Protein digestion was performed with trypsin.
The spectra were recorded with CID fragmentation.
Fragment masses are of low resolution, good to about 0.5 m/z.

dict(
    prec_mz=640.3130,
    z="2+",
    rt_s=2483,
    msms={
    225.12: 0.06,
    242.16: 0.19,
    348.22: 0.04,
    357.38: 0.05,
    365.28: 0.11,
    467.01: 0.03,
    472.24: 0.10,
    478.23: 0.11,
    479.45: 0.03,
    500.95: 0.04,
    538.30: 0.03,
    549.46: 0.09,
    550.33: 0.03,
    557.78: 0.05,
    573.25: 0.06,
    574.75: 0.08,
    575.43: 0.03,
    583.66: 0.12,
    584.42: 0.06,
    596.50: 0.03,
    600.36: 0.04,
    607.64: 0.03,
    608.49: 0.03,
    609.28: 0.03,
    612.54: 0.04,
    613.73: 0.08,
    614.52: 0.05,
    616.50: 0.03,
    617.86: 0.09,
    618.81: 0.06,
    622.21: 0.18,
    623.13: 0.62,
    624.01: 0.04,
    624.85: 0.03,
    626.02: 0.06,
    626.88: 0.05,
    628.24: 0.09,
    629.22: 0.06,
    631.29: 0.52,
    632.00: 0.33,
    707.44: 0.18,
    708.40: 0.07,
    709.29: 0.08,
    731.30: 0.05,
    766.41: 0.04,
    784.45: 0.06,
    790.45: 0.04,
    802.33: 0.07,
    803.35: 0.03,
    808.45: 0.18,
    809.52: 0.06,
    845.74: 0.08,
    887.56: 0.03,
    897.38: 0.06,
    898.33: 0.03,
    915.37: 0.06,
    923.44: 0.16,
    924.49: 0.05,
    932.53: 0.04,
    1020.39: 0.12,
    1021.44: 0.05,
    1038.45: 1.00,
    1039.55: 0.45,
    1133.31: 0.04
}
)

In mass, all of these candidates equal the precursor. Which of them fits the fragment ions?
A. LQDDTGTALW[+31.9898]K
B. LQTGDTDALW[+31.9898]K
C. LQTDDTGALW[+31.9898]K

A fits best. b and y ions matched to peaks: 16 for A, 11 for B and 12 for C.

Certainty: 90%
Marked peaks: 1038.45 y9, 631.29 precursor-H2O^2+, 1039.55 y9 isotope, 242.16 b2, 808.45 y7, 707.44 y6, 923.44 y8, 583.66 y10^2+, 1020.39 y9-H2O, 365.28 y2, 478.23 y3, 472.24 b4, 549.46 y4, 802.33 b8, 708.40 y6 isotope, 809.52 y7 isotope, 573.25 b5, 915.37 b9, 225.12 b2-NH3, 784.45 b8-H2O, 897.38 b9-H2O, 924.49 y8 isotope, 731.30 b7, 348.22 y2-NH3, 790.45 y7-H2O, 898.33 b9-H2O isotope, 803.35 b8 isotope, 550.33 y4 isotope